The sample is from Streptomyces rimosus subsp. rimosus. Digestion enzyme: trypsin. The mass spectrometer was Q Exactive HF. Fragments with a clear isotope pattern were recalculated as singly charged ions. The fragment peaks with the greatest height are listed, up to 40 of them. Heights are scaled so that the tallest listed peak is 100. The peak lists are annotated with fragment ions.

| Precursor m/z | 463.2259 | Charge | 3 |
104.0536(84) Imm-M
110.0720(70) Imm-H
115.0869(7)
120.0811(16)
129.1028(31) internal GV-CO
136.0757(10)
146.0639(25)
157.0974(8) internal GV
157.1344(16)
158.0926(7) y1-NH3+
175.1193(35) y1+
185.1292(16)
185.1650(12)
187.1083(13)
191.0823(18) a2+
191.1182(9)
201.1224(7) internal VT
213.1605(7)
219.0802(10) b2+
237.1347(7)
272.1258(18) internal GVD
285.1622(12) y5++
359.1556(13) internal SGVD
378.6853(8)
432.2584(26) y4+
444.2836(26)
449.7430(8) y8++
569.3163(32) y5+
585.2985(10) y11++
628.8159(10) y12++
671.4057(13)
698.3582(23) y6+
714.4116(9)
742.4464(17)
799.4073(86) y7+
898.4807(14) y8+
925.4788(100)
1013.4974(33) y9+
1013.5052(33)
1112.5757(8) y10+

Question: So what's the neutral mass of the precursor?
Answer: In daltons, 1386.656, from (m/z − 1.00728) × 3.

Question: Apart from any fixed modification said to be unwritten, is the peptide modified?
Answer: No, none.

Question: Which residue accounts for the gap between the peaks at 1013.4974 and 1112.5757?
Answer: Spacing 99.0783 -> valine (V), residue mass 99.0684.

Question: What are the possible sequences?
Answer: {"MSGVDVTEHGTVR": 0.99}

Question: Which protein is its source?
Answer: Potassium-transporting ATPase ATP-binding subunit (kdpB1, A0ABY3YXL4), residues 396 to 408.

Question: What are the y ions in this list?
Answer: y1, y4, y5, y6, y7, y8, y9, y10, y11 and y12.